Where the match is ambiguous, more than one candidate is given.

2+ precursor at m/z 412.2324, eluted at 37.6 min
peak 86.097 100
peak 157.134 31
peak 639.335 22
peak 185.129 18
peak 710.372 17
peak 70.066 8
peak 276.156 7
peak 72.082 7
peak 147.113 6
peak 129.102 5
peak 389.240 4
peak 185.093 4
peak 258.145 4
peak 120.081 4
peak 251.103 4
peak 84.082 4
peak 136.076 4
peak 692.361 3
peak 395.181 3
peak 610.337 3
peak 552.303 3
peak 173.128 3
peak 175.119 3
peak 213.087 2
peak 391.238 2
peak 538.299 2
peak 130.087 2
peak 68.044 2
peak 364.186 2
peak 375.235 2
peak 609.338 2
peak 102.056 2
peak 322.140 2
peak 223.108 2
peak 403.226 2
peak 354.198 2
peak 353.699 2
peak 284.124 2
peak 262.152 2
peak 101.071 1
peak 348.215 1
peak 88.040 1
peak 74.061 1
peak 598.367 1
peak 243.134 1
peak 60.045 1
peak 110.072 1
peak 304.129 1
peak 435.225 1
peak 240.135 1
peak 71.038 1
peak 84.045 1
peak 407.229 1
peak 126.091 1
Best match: LASYIEK
Conf.: more likely than not, 80%
Competing matches: LASYLEK, less likely, 20%
These differ only by I and L, which have the same mass.
Precursor neutral mass: 822.450 Da
Annotated peaks for the leading candidate: 86.097: immonium L/I; 157.134: a2; 639.335: y5; 185.129: b2; 710.372: y6; 276.156: y2; 147.113: y1; 129.102: y1-18; 389.240: y3; 258.145: y2-18; 251.103: internal SY; 84.082: immonium K-17; 136.076: immonium Y; 692.361: y6-18; 552.303: y4; 130.087: y1-17; 364.186: internal SYI; 102.056: immonium E; 322.140: internal ASY; 223.108: internal SY-28; 403.226: precursor-18(2+); 243.134: internal IE; 60.045: immonium S; 304.129: internal ASY-18; 435.225: b4; 84.045: immonium E-18; 407.229: a4

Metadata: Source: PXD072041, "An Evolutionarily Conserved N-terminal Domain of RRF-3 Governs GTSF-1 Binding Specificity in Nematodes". The study covers Caenorhabditis briggsae and Pristionchus pacificus. Conditions of this sample: material: whole animals (gravid adults); genotype: wild type; treatment: IgG control (rabbit IgG); time: adult; extract: immunoprecipitation. The peptides result from digestion with trypsin. Instrument: Q Exactive Plus (fragmentation by HCD).